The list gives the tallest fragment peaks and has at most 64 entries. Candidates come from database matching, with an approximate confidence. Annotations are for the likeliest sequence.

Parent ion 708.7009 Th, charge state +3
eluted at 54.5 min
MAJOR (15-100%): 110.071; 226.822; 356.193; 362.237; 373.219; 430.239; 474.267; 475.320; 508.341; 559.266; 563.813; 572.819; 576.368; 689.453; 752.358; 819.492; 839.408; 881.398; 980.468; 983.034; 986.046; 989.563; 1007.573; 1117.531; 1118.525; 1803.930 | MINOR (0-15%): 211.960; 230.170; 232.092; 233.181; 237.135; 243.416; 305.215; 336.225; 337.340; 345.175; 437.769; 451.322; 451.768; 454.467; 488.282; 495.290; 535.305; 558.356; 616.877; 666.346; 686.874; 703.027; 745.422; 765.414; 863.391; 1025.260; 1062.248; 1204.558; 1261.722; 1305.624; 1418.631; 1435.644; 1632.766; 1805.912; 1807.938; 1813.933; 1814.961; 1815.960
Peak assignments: -
Best match: unassigned
Measured neutral mass: 2123.081 Da

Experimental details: Proteins were subjected to digestion with trypsin. Spectrometer: Orbitrap Fusion Lumos.